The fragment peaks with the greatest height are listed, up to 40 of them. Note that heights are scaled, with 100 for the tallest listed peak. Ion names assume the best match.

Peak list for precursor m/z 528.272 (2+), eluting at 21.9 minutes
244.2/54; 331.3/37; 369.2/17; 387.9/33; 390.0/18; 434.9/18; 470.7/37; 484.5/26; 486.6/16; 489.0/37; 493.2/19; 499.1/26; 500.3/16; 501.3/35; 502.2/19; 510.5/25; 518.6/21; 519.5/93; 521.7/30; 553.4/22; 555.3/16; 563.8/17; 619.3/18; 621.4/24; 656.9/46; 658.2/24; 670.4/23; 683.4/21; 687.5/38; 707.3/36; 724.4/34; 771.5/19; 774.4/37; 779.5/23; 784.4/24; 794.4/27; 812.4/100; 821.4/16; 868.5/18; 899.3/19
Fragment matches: y2 244.2 | y4 501.3 | y6 687.5 | y7 774.4 | y7²⁺ 387.9 | b4 369.2 | b6 555.3 | b7 683.4 | b8 812.4 | y6-NH3 670.4 | b8-H2O 794.4 | a8 784.4 | precursor-H2O²⁺ 519.5
Likeliest peptide: [Gln->pyro-Glu]-QGISGEKEPK (99%)
Modifications: cyclisation to pyroglutamate on the N-terminus; Molecular formula: C45H74N12O17; Backbone bonds with an ion: 5 of 9; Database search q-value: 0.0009; Neutral mass: 1054.529 Da; Order not shown by the fragments: Q1-I3, G5-E6, P9-K10

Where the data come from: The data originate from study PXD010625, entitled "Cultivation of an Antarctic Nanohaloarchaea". The protease used was trypsin. For these measurements the instrument was Orbitrap Fusion Lumos. Fragment tolerance: 0.5 m/z.